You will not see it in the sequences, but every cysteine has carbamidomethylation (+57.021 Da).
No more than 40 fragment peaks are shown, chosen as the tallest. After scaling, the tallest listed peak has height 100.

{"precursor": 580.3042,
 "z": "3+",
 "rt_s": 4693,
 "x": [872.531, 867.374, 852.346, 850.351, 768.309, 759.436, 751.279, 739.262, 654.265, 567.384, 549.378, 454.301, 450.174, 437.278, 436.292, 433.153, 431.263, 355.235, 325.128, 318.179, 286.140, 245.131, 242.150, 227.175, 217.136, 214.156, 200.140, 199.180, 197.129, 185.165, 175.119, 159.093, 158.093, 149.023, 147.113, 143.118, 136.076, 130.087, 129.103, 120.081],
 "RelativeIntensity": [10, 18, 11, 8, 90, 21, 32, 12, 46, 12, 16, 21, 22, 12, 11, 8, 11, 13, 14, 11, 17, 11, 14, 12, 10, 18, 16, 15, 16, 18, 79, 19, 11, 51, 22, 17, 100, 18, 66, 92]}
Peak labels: y1 (175.119) | y3 (450.174) | y5 (654.265) | y6 (768.309) | y7 (867.374) | b2 (242.150) | b3 (355.235) | b4 (454.301) | b5 (567.384) | b8 (872.531) | y1-NH3 (158.093) | y3-NH3 (433.153) | y6-NH3 (751.279) | y7-NH3 (850.351) | b4-H2O (436.292) | b4-NH3 (437.278) | b5-H2O (549.378) | a2 (214.156) | internal IL-CO (199.180) | internal IL (227.175) | Imm-F (120.081) | Imm-Y (136.076)
ID: QILVIYAAVNGFCDR (confidence 0.99)
Formula: C78H123N21O22S; Precursor error: +2.0 ppm; Matched intensity: 65%; Bond coverage: 9 of 14; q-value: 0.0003; Observed mass: 1737.891 Da; Stretches of unproven order: Q1-I2, Y6-A8, G11-F12, C13-D14

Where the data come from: The material is from Arabidopsis thaliana. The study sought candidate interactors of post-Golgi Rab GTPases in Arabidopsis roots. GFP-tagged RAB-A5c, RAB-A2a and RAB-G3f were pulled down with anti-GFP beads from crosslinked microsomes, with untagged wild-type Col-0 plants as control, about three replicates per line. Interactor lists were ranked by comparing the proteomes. Recorded for this sample: strain: Col-0; material: roots; treatment: naphthyl acetic acid; dose: 5 µM; time: 3 days after treatment (17 days growth); medium: 0.3x Murashige and Skoog, 1% sucrose, liquid; extract: anti-GFP co-immunoprecipitation of crosslinked microsomes. Cleavage enzyme: trypsin. Note that the instrument was Q Exactive.